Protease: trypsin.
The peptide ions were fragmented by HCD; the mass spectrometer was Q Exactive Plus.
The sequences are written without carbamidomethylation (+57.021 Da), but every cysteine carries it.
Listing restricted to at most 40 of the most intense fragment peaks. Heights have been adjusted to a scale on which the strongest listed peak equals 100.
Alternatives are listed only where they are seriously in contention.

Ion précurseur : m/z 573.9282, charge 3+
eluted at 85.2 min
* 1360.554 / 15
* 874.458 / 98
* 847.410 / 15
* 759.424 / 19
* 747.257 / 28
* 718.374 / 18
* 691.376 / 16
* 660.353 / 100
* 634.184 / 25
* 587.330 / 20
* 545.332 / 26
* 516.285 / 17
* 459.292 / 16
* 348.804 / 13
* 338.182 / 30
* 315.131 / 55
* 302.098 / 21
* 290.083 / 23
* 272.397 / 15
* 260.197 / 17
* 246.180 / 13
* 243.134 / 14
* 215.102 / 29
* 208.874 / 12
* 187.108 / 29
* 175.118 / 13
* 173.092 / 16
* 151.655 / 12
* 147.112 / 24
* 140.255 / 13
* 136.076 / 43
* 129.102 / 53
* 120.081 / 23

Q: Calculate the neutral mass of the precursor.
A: With 1.00728 as the proton mass, (m/z − 1.00728) × 3 = 1718.763 Da.

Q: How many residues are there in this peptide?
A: 16 residues in total.

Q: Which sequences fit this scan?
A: DGGDCELVDVDEGIVK
Conf.: near certain
Lower-ranked matches: nothing close

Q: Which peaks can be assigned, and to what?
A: y1-18 (129.102) | y1 (147.112) | y2 (246.180) | internal DEG (302.098) | y5 (545.332) | b6 (634.184) | y6 (660.353) | b7 (747.257) | y7 (759.424) | y8 (874.458)